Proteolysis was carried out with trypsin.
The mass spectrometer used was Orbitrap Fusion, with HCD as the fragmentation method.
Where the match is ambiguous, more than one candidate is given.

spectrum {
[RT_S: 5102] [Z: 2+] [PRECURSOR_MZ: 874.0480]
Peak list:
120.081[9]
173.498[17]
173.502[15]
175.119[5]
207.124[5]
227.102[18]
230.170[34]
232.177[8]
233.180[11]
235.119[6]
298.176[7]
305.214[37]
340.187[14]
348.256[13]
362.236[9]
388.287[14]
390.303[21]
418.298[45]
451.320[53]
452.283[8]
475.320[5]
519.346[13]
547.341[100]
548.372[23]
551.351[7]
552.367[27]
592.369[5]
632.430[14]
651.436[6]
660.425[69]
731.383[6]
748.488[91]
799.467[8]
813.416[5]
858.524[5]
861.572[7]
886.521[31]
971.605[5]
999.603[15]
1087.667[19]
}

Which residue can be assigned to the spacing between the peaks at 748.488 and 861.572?
The step is 113.084; leucine or isoleucine (L/I) has residue mass 113.084 and matches it.

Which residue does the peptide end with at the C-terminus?
Lysine, i.e. K.

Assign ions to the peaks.
227.102 internal-PE
298.176 internal-PVT
305.214 cleaved tag
340.187 internal-ELP
390.303 a1
418.298 b1
451.320 y1
519.346 a2
547.341 b2
552.367 y2
592.369 y8-NH3^2
632.430 a3
651.436 y3
660.425 b3
748.488 y4
858.524 a5
861.572 y5
886.521 b5
971.605 a6
999.603 b6
1087.667 y7

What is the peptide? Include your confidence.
{"(+304.21)-LELPEIPVTK(+304.21)": "99%"}

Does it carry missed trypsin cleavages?
None.

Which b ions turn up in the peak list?
b1, b2, b3, b5 and b6.

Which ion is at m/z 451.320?
At m/z 451.320: y1, corresponding to the last residue (K), charge 1+.